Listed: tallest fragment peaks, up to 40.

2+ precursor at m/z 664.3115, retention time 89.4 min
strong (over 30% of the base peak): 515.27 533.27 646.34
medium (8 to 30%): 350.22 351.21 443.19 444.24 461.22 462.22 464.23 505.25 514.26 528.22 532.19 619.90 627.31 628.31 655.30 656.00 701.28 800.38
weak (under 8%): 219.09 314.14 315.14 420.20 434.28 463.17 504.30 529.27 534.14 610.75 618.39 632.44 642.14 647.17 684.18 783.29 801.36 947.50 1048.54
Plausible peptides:
1. EAGDNTIVFTNF | 85%
2. other | 15%
Mods: none; Formula: C59H86N14O21; Calculated mass: 1326.6092 Da; Matched intensity: 23%; Bonds covered: 4 of 11; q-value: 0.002; Observed mass: 1326.608 Da; Peptide ends: one end was not made by the enzyme
Peaks accounted for:
| m/z | ion |
|---|---|
| 528.22 | y4 |
| 627.31 | y5 |
| 701.28 | b7 |
| 800.38 | b8 |
| 947.50 | b9 |
| 1048.54 | b10 |
| 684.18 | b7-NH3 |
| 783.29 | b8-NH3 |
| 655.30 | precursor-H2O++ |
| 529.27 | y4 isotope |
| 801.36 | b8 isotope |

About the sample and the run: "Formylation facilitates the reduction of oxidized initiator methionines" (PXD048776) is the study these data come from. Species sampled: Escherichia coli. The study asks how formylation or acetylation of initiator methionines affects their oxidation and their enzymatic reduction by methionine sulfoxide reductases. These two runs appear to be in vitro assays of a formylated MobB N-terminal substrate reduced by MsrA or by MsrB. Experimental condition: method: C18 nanoLC, Orbitrap Fusion Lumos, positive mode, DDA CID. Digestion: trypsin. Fragmentation mode: CID. The fragment scans are low resolution (about ±0.5 m/z).